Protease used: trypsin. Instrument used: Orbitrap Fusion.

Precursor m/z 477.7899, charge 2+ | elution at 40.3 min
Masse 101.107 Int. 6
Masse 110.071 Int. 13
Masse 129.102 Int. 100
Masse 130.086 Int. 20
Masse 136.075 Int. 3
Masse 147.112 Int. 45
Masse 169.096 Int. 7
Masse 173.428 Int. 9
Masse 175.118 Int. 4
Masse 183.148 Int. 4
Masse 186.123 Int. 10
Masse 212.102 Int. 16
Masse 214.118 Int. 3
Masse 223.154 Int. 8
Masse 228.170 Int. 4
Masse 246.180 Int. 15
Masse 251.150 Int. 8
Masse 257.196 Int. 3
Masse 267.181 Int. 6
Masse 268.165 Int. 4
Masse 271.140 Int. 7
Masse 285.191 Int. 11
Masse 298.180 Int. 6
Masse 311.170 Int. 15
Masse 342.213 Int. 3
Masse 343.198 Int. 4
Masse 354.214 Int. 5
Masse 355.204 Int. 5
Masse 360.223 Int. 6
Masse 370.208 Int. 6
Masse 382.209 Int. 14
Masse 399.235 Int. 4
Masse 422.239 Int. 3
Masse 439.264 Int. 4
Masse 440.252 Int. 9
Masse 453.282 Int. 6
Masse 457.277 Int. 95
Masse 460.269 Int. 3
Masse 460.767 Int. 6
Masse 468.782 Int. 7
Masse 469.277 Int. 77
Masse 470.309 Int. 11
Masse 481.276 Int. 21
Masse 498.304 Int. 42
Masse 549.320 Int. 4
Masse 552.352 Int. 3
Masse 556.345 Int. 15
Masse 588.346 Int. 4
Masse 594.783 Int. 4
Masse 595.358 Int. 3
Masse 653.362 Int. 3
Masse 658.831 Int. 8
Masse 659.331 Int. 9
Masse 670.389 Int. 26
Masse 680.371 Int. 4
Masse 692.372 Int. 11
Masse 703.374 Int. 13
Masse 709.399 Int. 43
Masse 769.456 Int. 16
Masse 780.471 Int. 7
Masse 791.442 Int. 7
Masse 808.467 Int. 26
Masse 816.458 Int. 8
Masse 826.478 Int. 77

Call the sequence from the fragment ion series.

At charge 2+, a precursor m/z of 477.7899 gives a neutral mass of 953.565 Da.

y fragments, read from the C-terminus, starting with one water and one proton (19.018):
y1 147.112: +128.094 = K
y2 246.180: +99.068 = V
y3 360.223: +114.043 = N
y4 457.277: +97.054 = P
y5 556.345: +99.068 = V
y6 670.389: +114.044 = N
y7 769.456: +99.067 = V
y8 826.478: +57.022 = G
Subtract the last y ion from the whole peptide (MH+): 128.09 = K

Starting from a proton (1.007), the b series reads from the N-terminus:
b2 186.123: +185.116 = maybe G + K; order not shown
b3 285.191: +99.068 = V
b4 399.235: +114.044 = N
b5 498.304: +99.069 = V
b6 595.358: +97.054 = P
b7 709.399: +114.041 = N
b8 808.467: +99.068 = V
From the last b ion to the whole peptide (MH+ - H2O): 128.09 = K

The sequence assigned to this spectrum is KGVNVPNVK, and its computed mass is 953.566 Da.

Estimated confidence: high, 99%
Interpreted peaks:
ion	m/z
a1	101.107
y1-H2O	129.102
y1-NH3	130.086
y1	147.112
b2-NH3	169.096
b2	186.123
internal-PN	212.102
internal-VN	214.118
y2-H2O	228.170
y2	246.180
a3	257.196
b3-H2O	267.181
b3-NH3	268.165
internal-GVN	271.140
b3	285.191
b6^2	298.180
internal-NVP	311.170
y3-H2O	342.213
y3-NH3	343.198
b7^2	355.204
y3	360.223
internal-GVNV	370.208
b4-NH3	382.209
b4	399.235
y4-H2O	439.264
y4-NH3	440.252
y4	457.277
p-H2O^2	468.782
p-NH3^2	469.277
a5	470.309
b5-NH3	481.276
b5	498.304
y5	556.345
b6	595.358
y6-NH3	653.362
y6	670.389
b7-NH3	692.372
b7	709.399
y7	769.456
a8	780.471
b8-NH3	791.442
b8	808.467
y8	826.478